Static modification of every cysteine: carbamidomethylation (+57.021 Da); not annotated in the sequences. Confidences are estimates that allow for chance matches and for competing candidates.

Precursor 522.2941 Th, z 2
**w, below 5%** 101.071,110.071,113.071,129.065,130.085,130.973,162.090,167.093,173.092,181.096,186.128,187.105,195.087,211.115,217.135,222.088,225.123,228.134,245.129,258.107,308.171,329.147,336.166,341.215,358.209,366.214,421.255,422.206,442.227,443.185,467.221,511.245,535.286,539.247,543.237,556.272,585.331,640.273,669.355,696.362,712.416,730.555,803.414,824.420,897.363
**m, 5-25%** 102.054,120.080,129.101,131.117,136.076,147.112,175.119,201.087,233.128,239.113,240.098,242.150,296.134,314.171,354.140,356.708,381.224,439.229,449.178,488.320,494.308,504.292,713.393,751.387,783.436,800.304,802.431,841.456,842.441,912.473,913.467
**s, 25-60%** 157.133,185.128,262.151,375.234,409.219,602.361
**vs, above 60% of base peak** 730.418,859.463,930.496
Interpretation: LAEQNILSR (prob. 0.99)
Modifications: none
Formula: C44H78N14O15
Error: -3.3 ppm
Share of listed intensity explained: 64%
Bonds covered: 8 of 8
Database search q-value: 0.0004
Interpreted peaks: [(101.071, "imm. Q"), (102.054, "imm. E"), (157.133, "a2+"), (173.092, "internal AE-CO"), (175.119, "y1+"), (185.128, "b2+"), (201.087, "internal AE"), (228.134, "internal NI"), (240.098, "internal EQ-H2O"), (258.107, "internal EQ"), (262.151, "y2+"), (314.171, "b3+"), (329.147, "internal AEQ"), (341.215, "internal NIL"), (356.708, "y6-H2O++"), (358.209, "y3-NH3+"), (375.234, "y3+"), (442.227, "b4+"), (443.185, "internal AEQN"), (488.320, "y4+"), (539.247, "b5-NH3+"), (556.272, "b5+"), (585.331, "y5-NH3+"), (602.361, "y5+"), (669.355, "b6+"), (713.393, "y6-NH3+"), (730.418, "y6+"), (841.456, "y7-H2O+"), (842.441, "y7-NH3+"), (859.463, "y7+"), (913.467, "y8-NH3+"), (930.496, "y8+")]

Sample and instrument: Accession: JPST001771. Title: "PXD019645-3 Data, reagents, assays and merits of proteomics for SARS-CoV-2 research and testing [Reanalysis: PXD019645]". Recorded for this sample: material: cells. Enzyme: trypsin. Run on Orbitrap Fusion Lumos.